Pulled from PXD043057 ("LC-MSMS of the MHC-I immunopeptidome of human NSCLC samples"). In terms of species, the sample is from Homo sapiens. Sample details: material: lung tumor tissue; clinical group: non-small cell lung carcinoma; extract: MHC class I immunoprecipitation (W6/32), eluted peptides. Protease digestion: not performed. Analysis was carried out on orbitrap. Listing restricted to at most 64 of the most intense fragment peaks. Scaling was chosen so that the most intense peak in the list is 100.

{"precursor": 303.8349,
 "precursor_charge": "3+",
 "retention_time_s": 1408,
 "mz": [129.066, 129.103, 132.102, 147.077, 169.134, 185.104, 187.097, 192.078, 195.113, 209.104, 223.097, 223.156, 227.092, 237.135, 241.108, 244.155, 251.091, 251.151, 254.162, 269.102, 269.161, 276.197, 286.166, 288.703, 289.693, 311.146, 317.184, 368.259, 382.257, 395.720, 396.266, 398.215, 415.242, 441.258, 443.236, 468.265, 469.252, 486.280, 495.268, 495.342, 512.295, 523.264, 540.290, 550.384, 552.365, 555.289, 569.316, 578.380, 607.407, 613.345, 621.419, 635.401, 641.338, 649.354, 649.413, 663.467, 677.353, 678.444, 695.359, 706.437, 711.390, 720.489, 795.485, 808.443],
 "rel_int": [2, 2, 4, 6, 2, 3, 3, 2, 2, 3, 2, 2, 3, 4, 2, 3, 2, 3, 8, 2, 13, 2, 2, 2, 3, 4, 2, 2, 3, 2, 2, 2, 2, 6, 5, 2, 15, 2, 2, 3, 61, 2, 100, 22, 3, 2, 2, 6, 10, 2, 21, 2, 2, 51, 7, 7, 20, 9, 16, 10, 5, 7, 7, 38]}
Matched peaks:
ion	m/z
y1	132.102
y2-H2O	251.151
y2	269.161
y8-H2O++	395.720
y6	555.289
a7	613.345
b7	641.338
y7	711.390
y8	808.443
Candidate peptides:
1. TPRSGAAHL (prob. 90%)
PTMs: none | Calculated monoisotopic mass: 908.4828 Da | Share of listed intensity explained: 13% | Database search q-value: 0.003 | Source protein: Ubiquitin carboxyl-terminal hydrolase 36 (USP36, Q9P275) | Organism: Homo sapiens | Measured neutral mass: 908.483 Da | Order taken from the database: S4-A7